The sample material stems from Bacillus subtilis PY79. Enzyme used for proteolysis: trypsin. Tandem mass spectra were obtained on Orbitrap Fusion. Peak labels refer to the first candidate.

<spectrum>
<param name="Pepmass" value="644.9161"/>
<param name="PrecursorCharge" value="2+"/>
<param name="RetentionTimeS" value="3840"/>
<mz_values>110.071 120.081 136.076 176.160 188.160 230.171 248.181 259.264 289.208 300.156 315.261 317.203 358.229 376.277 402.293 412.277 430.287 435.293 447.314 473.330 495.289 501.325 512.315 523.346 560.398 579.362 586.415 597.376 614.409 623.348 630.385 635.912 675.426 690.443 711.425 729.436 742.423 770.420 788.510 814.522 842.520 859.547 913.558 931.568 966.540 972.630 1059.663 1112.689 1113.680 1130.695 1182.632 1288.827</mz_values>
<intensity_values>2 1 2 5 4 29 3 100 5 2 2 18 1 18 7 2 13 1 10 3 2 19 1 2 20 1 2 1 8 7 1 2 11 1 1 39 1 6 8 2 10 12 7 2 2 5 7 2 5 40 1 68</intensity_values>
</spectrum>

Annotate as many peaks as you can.
376.277 -> y1, 447.314 -> y2, 560.398 -> y3, 675.426 -> y4, 788.510 -> y5, 859.547 -> y6, 972.630 -> y7, 317.203 -> b1, 430.287 -> b2, 501.325 -> b3, 614.409 -> b4, 729.436 -> b5, 842.520 -> b6, 913.558 -> b7, 412.277 -> b2-H2O, 711.425 -> b5-H2O, 289.208 -> a1, 402.293 -> a2, 473.330 -> a3, 586.415 -> a4, 814.522 -> a6, 635.912 -> precursor-H2O++, 1288.827 -> precursor, 300.156 -> internal ALD, 230.171 -> whole tag

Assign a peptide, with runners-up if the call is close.
(tmt)-SIALDLAK(tmt) [99%]

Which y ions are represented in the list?
y1, y2, y3, y4, y5, y6 and y7.

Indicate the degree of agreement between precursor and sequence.
The computed m/z is 644.9157; the error is therefore +0.7 ppm.